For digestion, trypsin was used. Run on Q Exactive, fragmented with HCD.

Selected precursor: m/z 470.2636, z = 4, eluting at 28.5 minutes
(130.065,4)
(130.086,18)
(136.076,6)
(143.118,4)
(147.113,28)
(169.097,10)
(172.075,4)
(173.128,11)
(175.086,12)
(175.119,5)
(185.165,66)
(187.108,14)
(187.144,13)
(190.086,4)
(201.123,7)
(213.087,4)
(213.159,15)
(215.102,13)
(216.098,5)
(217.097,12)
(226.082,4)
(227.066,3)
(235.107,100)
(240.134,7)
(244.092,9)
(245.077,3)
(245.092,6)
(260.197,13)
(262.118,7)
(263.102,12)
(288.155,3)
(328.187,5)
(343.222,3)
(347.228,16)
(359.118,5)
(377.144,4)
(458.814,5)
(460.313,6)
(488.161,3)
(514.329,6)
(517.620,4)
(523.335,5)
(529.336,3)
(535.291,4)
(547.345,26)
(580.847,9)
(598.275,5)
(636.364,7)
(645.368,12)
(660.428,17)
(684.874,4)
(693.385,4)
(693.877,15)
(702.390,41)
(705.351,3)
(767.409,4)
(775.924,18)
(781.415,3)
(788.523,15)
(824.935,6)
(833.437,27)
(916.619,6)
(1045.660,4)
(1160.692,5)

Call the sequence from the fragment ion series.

The precursor appears at m/z 470.2636 with charge 4+; its neutral mass is 1877.025 Da.

y ladder as read from the C-terminus, with water plus a proton (19.018) as the base:
y1 147.113: +128.095 = K
y2 260.197: +113.084 = L/I
y3 347.228: +87.031 = S
y4 460.313: +113.085 = L/I
y5 547.345: +87.032 = S
y6 660.428: +113.083 = L/I
y7 788.523: +128.095 = K
y8 916.619: +128.096 = K
y9 1045.660: +129.041 = E
y10 1160.692: +115.032 = D
MH+ - last y ion: 717.34 = residues not identified by this step

b ions read from the N-terminal end; the starting point is a proton (1.007):
b2 213.159: +212.152 = possibly L/I + V (order not shown)
b3 328.187: +115.028 = D

Across the two ladders, b 328.187 to the complement of y 1160.692: 390.16 = residues not identified by this step

The steps fix (212.152 Da)D(390.16 Da)DEKKLSLSLK, where a mass stands for residues that they leave open. L is written for L/I.

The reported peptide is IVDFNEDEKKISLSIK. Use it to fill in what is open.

IV accounts for the 212.152 gap (calc. 212.152).
FNE accounts for the 390.16 gap (calc. 390.154).
Whole peptide: calculated 1877.015 Da, measured 1877.025.

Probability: 0.99
Peak identities: y1-NH3 = 130.086, y1 = 147.113, int(IS-CO) = 173.128, a2 = 185.165, int(VD-CO) = 187.108, int(IS) = 201.123, b2 = 213.159, int(VD) = 215.102, int(NE-CO) = 216.098, int(NE-H2O) = 226.082, int(ED-H2O) = 227.066, int(DF-CO) = 235.107, int(NE) = 244.092, int(ED) = 245.077, y2 = 260.197, int(FN) = 262.118, int(DF) = 263.102, int(SLS) = 288.155, b3 = 328.187, y3 = 347.228, int(NED) = 359.118, int(DFN) = 377.144, y8++ = 458.814, y4 = 460.313, int(NEDE) = 488.161, y9-H2O++ = 514.329, y13+++ = 517.620, y9++ = 523.335, y5-H2O = 529.336, y5 = 547.345, y10++ = 580.847, y11-H2O++ = 636.364, y11++ = 645.368, y6 = 660.428, y12-H2O++ = 693.385, y12-NH3++ = 693.877, y12++ = 702.390, y13-NH3++ = 767.409, y13++ = 775.924, y7 = 788.523, y14++ = 833.437, y8 = 916.619, y9 = 1045.660, y10 = 1160.692